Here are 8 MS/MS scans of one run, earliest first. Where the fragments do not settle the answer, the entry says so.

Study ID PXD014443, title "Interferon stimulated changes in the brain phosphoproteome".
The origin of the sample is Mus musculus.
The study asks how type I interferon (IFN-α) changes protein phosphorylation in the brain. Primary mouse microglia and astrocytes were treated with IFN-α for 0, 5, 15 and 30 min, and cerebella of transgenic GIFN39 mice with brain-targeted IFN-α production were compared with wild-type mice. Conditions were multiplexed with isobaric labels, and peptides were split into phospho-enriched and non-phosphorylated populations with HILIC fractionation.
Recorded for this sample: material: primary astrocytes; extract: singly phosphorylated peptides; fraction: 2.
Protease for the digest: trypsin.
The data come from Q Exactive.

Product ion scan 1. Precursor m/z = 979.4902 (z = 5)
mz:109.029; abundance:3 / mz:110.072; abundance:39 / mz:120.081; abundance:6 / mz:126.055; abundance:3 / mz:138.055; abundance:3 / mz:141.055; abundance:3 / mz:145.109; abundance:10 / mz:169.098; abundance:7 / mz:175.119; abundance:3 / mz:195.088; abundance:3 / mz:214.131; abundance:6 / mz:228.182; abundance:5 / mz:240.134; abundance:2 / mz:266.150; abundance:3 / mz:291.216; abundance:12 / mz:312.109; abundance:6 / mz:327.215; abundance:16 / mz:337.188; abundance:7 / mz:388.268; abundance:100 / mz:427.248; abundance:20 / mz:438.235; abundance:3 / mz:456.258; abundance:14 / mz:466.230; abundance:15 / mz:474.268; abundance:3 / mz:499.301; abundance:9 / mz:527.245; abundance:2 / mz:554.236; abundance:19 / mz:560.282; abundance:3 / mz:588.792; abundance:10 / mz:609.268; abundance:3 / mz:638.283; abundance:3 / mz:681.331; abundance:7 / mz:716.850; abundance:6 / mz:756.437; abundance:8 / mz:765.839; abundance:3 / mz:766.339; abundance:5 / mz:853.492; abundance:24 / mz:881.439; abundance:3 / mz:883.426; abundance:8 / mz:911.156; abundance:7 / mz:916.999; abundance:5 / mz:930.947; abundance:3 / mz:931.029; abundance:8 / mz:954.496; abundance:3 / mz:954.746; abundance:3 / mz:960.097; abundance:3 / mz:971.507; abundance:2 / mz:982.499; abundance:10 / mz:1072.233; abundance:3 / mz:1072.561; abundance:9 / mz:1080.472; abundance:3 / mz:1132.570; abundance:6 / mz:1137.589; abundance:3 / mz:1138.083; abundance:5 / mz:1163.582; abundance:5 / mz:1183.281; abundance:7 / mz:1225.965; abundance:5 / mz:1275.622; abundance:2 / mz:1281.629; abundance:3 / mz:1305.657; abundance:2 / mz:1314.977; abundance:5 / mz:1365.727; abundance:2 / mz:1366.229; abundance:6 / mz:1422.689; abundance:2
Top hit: not identified
Precursor neutral mass: 4892.415 Da

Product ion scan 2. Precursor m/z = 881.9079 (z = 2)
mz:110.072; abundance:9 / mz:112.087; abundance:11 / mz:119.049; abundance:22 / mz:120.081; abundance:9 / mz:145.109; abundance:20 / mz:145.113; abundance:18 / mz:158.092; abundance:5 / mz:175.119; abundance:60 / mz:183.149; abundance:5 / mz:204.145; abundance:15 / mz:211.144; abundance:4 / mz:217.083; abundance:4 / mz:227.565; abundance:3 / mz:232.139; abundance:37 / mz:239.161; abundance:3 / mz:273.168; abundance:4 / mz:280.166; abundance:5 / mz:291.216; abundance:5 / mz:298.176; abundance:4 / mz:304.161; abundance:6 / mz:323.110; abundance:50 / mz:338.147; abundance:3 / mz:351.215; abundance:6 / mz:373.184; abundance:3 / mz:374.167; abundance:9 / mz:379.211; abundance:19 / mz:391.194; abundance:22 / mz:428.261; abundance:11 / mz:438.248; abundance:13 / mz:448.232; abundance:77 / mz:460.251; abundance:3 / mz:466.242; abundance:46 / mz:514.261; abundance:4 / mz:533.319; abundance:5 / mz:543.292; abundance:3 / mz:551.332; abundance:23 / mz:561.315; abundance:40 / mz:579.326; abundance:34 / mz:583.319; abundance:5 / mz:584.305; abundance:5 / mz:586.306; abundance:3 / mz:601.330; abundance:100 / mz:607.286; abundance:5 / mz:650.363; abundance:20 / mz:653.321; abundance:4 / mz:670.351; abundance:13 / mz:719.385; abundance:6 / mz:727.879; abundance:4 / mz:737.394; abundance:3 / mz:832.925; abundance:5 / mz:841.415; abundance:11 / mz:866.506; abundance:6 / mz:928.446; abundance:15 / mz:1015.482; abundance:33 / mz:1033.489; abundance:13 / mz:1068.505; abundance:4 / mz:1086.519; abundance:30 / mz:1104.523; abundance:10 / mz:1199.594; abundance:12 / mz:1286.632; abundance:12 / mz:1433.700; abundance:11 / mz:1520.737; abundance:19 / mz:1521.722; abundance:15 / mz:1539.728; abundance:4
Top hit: unknown
Precursor neutral mass: 1761.801 Da

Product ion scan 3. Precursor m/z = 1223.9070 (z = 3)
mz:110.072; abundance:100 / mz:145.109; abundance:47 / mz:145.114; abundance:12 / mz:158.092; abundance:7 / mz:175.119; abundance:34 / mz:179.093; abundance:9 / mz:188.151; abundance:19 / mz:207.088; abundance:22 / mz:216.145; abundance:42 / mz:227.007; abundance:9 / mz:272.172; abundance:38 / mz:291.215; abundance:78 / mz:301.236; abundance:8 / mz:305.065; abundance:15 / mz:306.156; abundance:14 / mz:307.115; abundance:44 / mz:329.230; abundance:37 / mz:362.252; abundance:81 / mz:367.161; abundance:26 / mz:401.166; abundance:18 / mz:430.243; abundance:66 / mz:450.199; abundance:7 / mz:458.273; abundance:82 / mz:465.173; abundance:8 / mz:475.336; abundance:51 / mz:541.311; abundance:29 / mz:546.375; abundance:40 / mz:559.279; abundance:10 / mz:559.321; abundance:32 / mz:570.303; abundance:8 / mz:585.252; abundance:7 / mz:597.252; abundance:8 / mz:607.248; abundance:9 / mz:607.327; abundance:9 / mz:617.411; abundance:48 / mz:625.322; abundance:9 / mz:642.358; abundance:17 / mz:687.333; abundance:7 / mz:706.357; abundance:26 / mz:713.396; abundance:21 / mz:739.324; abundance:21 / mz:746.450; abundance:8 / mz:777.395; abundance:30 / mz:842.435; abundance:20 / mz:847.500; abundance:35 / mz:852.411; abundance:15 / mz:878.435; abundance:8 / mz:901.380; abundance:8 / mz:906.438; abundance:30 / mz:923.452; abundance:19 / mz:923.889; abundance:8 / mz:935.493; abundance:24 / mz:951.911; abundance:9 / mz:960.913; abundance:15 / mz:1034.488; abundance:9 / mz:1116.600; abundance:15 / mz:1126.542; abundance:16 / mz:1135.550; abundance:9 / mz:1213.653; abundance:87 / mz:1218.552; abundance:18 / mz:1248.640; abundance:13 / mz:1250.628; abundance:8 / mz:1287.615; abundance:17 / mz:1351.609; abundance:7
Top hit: none found
Precursor neutral mass: 3668.699 Da

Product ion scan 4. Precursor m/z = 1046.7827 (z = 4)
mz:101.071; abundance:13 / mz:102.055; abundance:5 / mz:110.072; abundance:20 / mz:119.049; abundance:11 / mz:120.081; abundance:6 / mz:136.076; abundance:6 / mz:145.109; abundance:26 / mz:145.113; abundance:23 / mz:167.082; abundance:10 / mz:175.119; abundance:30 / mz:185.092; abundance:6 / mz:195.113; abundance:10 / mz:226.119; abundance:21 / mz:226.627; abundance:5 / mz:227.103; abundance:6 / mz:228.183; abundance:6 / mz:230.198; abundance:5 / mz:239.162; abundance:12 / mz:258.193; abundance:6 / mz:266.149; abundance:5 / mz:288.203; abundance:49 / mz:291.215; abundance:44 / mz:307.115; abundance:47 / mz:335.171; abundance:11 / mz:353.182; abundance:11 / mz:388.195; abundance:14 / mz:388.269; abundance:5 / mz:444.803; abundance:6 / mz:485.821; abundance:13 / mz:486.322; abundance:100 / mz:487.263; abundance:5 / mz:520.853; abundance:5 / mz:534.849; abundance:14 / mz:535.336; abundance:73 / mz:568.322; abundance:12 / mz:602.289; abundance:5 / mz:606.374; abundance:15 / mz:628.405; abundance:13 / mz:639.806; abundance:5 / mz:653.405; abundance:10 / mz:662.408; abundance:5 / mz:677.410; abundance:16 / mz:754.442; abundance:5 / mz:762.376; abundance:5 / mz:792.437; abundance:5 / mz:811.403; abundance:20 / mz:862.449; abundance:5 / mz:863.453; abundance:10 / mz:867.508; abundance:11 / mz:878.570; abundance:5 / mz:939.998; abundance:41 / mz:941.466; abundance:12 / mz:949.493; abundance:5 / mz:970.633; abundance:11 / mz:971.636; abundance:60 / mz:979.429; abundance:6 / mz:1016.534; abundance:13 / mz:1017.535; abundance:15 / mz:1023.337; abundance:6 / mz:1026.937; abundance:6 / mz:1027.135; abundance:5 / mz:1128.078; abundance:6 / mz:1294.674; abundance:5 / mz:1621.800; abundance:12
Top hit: unidentified
Precursor neutral mass: 4183.102 Da

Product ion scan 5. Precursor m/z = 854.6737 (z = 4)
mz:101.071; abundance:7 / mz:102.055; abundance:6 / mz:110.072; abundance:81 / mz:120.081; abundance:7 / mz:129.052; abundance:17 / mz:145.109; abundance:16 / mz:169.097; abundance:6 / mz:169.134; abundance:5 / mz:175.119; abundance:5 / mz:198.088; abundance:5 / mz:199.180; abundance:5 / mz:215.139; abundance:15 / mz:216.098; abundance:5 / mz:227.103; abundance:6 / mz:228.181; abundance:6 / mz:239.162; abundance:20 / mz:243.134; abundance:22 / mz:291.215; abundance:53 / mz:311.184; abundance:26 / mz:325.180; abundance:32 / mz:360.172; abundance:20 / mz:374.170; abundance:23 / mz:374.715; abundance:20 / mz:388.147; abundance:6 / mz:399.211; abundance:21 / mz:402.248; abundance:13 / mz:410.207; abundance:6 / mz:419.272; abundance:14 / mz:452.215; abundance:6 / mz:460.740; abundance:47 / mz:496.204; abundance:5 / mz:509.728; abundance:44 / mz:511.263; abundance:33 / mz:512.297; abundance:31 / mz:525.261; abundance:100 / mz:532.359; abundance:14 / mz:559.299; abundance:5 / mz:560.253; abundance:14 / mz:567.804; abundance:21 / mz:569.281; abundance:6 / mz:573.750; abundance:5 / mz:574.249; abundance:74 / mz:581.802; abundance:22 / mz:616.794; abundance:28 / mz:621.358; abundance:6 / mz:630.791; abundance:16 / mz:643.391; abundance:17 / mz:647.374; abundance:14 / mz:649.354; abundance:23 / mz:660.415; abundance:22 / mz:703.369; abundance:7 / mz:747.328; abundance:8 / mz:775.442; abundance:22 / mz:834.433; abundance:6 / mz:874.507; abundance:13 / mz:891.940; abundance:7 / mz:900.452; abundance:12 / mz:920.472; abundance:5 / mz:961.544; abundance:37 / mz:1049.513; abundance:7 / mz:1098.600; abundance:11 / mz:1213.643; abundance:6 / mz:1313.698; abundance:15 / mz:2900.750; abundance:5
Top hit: unidentified
Precursor neutral mass: 3414.666 Da

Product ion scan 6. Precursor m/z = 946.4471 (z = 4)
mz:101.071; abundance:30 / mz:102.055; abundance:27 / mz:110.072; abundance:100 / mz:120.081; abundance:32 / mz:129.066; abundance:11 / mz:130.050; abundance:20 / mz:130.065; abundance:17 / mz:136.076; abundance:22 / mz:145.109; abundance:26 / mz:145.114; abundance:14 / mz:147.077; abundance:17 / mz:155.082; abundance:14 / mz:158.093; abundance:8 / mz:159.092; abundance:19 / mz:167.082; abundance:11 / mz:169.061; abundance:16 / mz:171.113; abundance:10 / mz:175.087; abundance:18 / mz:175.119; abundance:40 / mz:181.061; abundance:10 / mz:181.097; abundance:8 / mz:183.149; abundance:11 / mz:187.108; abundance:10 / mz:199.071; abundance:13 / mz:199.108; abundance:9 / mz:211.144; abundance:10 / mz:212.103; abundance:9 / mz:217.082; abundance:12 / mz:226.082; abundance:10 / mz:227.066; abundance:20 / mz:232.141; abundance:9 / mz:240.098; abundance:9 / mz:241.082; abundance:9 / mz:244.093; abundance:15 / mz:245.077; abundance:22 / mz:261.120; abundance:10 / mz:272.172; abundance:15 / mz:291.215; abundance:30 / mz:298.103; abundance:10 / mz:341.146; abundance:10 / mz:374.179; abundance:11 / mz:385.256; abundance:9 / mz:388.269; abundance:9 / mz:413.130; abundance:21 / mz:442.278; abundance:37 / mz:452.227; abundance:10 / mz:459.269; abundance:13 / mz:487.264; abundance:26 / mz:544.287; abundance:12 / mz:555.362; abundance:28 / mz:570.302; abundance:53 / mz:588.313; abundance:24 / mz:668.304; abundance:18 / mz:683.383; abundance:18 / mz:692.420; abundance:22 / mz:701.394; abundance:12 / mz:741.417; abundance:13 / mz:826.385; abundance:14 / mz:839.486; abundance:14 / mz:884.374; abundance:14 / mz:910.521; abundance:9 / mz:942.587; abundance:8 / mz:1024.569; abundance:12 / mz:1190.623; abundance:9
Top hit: no reliable match
Precursor neutral mass: 3781.759 Da

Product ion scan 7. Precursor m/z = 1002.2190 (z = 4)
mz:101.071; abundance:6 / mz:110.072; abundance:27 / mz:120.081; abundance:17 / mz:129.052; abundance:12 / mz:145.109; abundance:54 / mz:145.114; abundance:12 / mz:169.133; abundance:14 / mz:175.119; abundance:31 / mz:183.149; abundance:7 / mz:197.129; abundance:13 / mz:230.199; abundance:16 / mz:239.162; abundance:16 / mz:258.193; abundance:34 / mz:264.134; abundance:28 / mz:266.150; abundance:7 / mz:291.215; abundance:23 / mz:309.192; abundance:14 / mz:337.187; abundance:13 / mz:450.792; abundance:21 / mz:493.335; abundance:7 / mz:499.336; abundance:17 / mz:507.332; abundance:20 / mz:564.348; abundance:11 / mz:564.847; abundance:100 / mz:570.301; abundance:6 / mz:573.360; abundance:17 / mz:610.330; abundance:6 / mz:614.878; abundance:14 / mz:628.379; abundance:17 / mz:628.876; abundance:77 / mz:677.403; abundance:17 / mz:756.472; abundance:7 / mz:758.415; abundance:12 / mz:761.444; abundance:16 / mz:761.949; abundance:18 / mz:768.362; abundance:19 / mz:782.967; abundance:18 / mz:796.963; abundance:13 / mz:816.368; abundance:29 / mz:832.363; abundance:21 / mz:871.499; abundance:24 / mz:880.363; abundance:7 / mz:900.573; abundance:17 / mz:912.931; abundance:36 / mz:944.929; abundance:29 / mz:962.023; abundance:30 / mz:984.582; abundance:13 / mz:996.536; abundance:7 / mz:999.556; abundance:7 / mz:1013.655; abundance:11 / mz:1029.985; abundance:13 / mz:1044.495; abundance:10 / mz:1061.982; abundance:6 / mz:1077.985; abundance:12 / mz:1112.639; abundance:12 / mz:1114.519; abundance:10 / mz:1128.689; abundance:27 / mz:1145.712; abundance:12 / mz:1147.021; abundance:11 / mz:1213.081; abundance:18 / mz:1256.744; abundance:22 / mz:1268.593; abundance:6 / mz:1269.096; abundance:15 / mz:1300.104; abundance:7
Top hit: not identified
Precursor neutral mass: 4004.847 Da

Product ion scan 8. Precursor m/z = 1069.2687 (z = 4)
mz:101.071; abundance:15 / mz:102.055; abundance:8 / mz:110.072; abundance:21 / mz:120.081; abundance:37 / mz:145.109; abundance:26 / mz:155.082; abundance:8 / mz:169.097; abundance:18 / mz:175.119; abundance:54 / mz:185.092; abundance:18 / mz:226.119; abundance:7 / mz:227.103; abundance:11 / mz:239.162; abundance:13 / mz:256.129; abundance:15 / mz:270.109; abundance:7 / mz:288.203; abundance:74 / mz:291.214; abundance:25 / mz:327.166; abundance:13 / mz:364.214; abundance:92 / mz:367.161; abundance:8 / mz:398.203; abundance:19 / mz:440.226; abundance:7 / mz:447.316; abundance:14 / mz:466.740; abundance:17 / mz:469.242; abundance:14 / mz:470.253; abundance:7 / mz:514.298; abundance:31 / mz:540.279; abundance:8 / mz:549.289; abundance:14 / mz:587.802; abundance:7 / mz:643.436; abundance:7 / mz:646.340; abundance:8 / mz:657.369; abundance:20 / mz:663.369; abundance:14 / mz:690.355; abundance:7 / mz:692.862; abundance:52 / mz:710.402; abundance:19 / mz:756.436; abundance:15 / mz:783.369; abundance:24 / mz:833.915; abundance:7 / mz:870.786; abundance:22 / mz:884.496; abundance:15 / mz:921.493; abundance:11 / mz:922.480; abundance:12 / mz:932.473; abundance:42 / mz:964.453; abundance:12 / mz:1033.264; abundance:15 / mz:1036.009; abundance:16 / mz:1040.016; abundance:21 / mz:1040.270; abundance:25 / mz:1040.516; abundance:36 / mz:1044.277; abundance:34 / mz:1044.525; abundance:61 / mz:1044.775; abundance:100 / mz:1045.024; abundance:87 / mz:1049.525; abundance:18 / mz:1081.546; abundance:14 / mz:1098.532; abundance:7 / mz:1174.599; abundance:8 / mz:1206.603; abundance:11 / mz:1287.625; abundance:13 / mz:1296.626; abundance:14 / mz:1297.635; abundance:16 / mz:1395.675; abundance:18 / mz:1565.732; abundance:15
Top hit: unknown
Precursor neutral mass: 4273.046 Da